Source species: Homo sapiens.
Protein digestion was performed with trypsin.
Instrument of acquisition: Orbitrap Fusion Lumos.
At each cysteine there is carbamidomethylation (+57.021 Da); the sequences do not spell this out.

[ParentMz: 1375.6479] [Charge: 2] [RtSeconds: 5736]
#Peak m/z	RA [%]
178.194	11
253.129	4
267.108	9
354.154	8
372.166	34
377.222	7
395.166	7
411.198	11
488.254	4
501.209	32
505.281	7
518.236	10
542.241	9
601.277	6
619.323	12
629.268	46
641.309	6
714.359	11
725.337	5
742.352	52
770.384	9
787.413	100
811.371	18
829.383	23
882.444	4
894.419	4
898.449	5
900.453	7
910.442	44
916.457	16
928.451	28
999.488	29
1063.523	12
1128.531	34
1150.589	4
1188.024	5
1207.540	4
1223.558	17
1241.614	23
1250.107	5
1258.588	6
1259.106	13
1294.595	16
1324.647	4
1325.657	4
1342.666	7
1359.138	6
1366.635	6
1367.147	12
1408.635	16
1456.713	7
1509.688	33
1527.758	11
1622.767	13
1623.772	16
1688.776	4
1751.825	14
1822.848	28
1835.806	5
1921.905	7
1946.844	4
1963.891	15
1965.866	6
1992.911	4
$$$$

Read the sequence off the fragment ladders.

Precursor record: m/z 1375.6479 | charge 2+ | neutral mass 2749.281 Da.

y ions in order from the C-terminus, measured from water plus a proton (19.018):
y ion 377.222: +358.204 = a gap, left open
y ion 505.281: +128.059 = Q
y ion 619.323: +114.042 = N
y ion 787.413: +168.090 = a mass that would fit A + P
y ion 916.457: +129.044 = E
y ion 1063.523: +147.066 = F
y ion 1223.558: +160.035 = C(+57.02)
y ion 1294.595: +71.037 = A
y ion 1408.635: +114.040 = N
y ion 1509.688: +101.053 = T
y ion 1622.767: +113.079 = L/I
y ion 1751.825: +129.058 = E
y ion 1822.848: +71.023 = A
y ion 1921.905: +99.057 = V
From the final y ion to the full peptide (MH+): 828.38 = a gap, left open

Take a proton (1.007) as the start and read the b series from the N-terminus:
b ion 372.166: +371.159 = a gap, left open
b ion 501.209: +129.043 = E
b ion 629.268: +128.059 = Q
b ion 742.352: +113.084 = L/I
b ion 829.383: +87.031 = S
b ion 928.451: +99.068 = V
b ion 999.488: +71.037 = A
b ion 1128.531: +129.043 = E
b ion 1241.614: +113.083 = L/I
b ion 1342.666: +101.052 = T
b ion 1456.713: +114.047 = N
b ion 1527.758: +71.045 = A
b ion 1963.891: +436.133 = a gap, left open

Putting the steps together: [gap 371.159]EQLSVAELTNACFE[gap 168.090]NQ[gap 358.204]. This is not a full sequence. Mass does not tell L from I, so L stands for either.

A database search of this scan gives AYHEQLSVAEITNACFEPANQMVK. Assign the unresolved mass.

371.159 = AYH (calculated 371.159)
168.090 = PA (calculated 168.090)
358.204 = MVK (calculated 358.204)
The peptide's calculated mass is 2749.284 Da.

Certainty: 99%
Fragment ions: internal HE = 267.108, b3-H2O = 354.154, b3 = 372.166, y3 = 377.222, internal HEQ = 395.166, internal PANQ = 411.198, y4-NH3 = 488.254, b4 = 501.209, y4 = 505.281, internal PANQM = 542.241, a5 = 601.277, y5 = 619.323, b5 = 629.268, internal PANQMV = 641.309, a6 = 714.359, b6 = 742.352, y7-NH3 = 770.384, y7 = 787.413, b7-H2O = 811.371, b7 = 829.383, y8-H2O = 898.449, a8 = 900.453, b8-H2O = 910.442, y8 = 916.457, b8 = 928.451, b9 = 999.488, y9 = 1063.523, b10 = 1128.531, y10 = 1223.558, b11 = 1241.614, y22^2 = 1258.588, y11 = 1294.595, b12-H2O = 1324.647, b12-H2O+i = 1325.657, b12 = 1342.666, precursor-H2O^2 = 1366.635, precursor-NH3^2 = 1367.147, y12 = 1408.635, b13 = 1456.713, y13 = 1509.688, b14 = 1527.758, y14 = 1622.767, y14+i = 1623.772, y15 = 1751.825, y16 = 1822.848, y17 = 1921.905, b17-NH3 = 1946.844, b17 = 1963.891